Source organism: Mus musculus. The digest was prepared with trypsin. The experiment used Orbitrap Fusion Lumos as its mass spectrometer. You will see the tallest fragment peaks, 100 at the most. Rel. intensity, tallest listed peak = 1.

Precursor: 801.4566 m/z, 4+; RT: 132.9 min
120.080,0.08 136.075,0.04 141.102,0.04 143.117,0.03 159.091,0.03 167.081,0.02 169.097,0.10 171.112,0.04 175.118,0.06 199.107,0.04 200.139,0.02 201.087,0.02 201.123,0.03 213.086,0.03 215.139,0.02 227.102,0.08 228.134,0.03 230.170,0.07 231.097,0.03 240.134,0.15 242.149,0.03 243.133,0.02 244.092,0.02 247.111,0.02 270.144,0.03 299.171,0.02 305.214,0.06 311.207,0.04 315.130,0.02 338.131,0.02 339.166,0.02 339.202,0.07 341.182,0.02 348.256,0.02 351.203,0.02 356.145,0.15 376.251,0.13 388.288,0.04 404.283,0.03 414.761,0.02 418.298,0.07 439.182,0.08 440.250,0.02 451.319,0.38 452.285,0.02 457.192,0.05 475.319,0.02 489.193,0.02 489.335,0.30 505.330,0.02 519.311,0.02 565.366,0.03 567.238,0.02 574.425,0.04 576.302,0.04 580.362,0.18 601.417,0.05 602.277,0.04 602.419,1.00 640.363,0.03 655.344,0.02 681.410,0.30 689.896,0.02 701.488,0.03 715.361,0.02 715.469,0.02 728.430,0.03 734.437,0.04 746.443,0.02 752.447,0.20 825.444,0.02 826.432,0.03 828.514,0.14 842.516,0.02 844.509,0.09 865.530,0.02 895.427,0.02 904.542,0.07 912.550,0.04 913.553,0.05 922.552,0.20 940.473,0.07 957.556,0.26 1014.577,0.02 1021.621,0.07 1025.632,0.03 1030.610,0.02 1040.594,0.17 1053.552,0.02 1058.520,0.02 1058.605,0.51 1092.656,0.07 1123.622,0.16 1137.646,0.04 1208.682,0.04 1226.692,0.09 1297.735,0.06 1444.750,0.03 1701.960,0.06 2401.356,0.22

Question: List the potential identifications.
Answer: (+304.21)-ALLPEETPAAVLSSAENIAVGLATEK(+304.21)
ID confidence: high

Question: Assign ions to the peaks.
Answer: 141.102 -> int. PA-CO, 143.117 -> int. AV-CO, 169.097 -> int. PA, 171.112 -> int. AV, 199.107 -> int. TP, 200.139 -> int. NI-CO, 201.087 -> int. AE, 201.123 -> int. LS, 213.086 -> int. ET-H2O, 227.102 -> int. PE, 228.134 -> int. NI, 231.097 -> int. ET, 240.134 -> int. PAA, 242.149 -> int. AAV, 244.092 -> int. EN, 270.144 -> int. TPA, 299.171 -> int. NIA, 305.214 -> intact tag, 315.130 -> int. AEN, 339.202 -> int. PAAV, 341.182 -> int. TPAA, 348.256 -> a1+, 356.145 -> int. PEE, 376.251 -> b1+, 451.319 -> y1+, 452.285 -> int. PAAVL, 457.192 -> int. PEET, 489.335 -> b2+, 574.425 -> a3+, 580.362 -> y2+, 602.419 -> b3+, 681.410 -> y3+, 734.437 -> y4-H2O+, 752.447 -> y4+, 828.514 -> b5+, 865.530 -> y5+, 904.542 -> y6-H2O+, 922.552 -> y6+, 957.556 -> b6+, 1021.621 -> y7+, 1030.610 -> a7+, 1040.594 -> b7-H2O+, 1058.605 -> b7+, 1092.656 -> y8+, 1123.622 -> y20++, 1137.646 -> b8-H2O+, 1208.682 -> b9-H2O+, 1226.692 -> b9+, 1297.735 -> b10+

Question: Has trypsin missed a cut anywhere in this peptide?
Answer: Zero missed sites.